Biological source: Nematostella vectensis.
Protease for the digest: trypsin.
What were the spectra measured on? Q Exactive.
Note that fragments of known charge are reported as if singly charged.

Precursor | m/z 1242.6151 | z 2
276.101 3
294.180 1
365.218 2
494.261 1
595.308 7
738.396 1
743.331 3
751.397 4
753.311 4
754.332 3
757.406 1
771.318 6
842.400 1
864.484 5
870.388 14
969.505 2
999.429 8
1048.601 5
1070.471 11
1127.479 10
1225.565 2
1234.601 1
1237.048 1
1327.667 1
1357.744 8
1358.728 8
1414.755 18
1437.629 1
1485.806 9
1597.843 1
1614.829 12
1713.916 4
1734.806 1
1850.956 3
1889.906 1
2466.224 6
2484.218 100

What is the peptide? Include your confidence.
SSWWSHVEAGPPDAILGVTEAFK, 0.99

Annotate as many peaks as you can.
2484.22,p
1414.76,y14
870.39,b7
1614.83,y16
1070.47,b9
1127.48,b10
1485.81,y15
1357.74,y13
999.43,b8
595.31,y5
771.32,b6
864.48,y8
1048.60,y10
1713.92,y17
751.40,y7
753.31,b6-18
1850.96,y18
754.33,b14^2
969.51,y19^2
365.22,y3
494.26,y4
294.18,y2
1889.91,b18

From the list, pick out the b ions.
b6, b7, b8, b9, b10, b14 and b18.

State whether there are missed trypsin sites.
No, none.

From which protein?
Aspartate aminotransferase (NEMVEDRAFT_v1g86861, A7RMR5), residues 8 to 30.